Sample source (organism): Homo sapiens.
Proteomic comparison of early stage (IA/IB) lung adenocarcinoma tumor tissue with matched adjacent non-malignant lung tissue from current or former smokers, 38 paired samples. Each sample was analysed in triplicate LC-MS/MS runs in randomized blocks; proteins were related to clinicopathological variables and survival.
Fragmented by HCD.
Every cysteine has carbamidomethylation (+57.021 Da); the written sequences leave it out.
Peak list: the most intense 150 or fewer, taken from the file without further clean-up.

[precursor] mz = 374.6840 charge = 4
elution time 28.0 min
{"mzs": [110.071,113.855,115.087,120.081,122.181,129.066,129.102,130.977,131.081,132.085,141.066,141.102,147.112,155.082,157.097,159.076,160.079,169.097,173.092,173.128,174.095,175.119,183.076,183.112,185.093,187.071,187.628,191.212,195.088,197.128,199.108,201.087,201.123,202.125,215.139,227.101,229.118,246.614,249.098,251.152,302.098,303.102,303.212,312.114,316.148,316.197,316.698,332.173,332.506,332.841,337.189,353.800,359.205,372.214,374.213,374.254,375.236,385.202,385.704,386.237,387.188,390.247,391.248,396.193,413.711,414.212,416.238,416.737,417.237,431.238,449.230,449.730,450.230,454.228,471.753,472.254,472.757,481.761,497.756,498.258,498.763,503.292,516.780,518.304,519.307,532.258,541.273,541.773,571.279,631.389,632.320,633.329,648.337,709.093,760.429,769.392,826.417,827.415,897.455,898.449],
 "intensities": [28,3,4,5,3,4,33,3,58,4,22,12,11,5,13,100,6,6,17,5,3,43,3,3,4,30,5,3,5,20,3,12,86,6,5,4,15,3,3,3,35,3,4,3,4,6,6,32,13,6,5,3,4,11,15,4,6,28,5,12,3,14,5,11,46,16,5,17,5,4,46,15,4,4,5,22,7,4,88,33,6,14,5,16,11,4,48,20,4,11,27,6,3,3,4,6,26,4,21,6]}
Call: DADLSPAGHEEAKR
Match confidence: confident, 99%
Modifications: none
Error: +0.4 ppm
Matched intensity: 66%
Cleavages seen: 11 of 13
Neutral mass: 1494.707 Da
Order not shown by the fragments: D1-A2, H9-E10
Assignments:
159.076 a2+
497.756 y9++
201.123 internal LS
541.273 y10++
449.230 y8++
413.711 y7++
175.119 y1+
302.098 b3+
498.258 y9++ isotope
332.173 y9+++
187.071 b2+
110.071 Imm-H
385.202 y6++
826.417 y7+
897.455 y8+
541.773 y10++ isotope
173.092 internal EA-CO
414.212 y7++ isotope
229.118 internal DL
449.730 y8++ isotope
503.292 y4+
157.097 internal SP-CO
332.506 y9+++ isotope
201.087 internal EA
141.102 internal PA-CO
160.079 a2+ isotope
498.763 y9++ 2nd isotope
169.097 internal PA
769.392 y6+
202.125 internal LS isotope
332.841 y9+++ 2nd isotope
173.128 internal LS-CO
385.704 y6++ isotope
187.628 y3++
195.088 internal GH
450.230 y8++ 2nd isotope
827.415 y7+ isotope
185.093 internal SP
129.066 internal AG
303.212 y2+
316.148 internal DLS
174.095 internal EA-CO isotope
303.102 b3+ isotope
183.076 internal EA-H2O
387.188 internal ADLS
183.112 internal LS-H2O